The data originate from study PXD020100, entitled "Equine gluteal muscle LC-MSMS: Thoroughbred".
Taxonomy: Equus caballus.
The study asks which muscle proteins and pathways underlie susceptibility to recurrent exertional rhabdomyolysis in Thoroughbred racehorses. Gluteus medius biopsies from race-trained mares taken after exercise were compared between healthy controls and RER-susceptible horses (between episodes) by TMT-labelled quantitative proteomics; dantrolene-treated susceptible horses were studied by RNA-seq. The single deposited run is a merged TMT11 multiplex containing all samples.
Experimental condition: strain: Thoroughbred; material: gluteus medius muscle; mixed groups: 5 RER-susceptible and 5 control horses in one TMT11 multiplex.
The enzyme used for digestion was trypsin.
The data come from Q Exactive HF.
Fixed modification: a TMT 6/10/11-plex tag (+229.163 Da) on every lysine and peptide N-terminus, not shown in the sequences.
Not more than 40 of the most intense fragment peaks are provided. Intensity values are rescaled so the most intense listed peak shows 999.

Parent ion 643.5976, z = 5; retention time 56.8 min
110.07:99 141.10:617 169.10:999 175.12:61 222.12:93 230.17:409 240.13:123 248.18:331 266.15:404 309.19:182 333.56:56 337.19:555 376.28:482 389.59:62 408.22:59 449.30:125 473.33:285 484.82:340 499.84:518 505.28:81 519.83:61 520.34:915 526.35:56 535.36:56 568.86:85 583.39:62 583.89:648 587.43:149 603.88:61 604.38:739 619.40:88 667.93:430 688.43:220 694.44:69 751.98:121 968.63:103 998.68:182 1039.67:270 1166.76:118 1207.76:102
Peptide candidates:
1) KPAAAAAPAPAPAPAPAPAPAPAKPK | near certain, 99%
Mods: only the fixed ones
Calculated mass: 3212.9573 Da
Cleavages seen: 15 of 25
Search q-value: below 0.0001
From protein: Myosin light chain 1/3, skeletal muscle isoform (MYL1, F7AX54)
Precursor neutral mass: 3212.952 Da
Assigned peaks:
110.07 99 n/a
141.10 617 internal-PA-CO
169.10 999 internal-PA
175.12 61 n/a
222.12 93 n/a
230.17 409 cleaved tag
240.13 123 internal-PAA
248.18 331 n/a
266.15 404 internal-PAP
309.19 182 n/a
333.56 56 y5+++
337.19 555 internal-APAP
376.28 482 y1
389.59 62 y7+++
408.22 59 n/a
449.30 125 b5++
473.33 285 y2
484.82 340 b6++
499.84 518 y5++
505.28 81 internal-PAPAPA
519.83 61 n/a
520.34 915 b7++
526.35 56 internal-PAK
535.36 56 y6++
568.86 85 b8++
583.39 62 n/a
583.89 648 y7++
587.43 149 b1
603.88 61 n/a
604.38 739 b9++
619.40 88 y8++
667.93 430 y9++
688.43 220 b11++
694.44 69 internal-PAPAK
751.98 121 y11++
968.63 103 b6
998.68 182 y5
1039.67 270 b7
1166.76 118 y7
1207.76 102 b9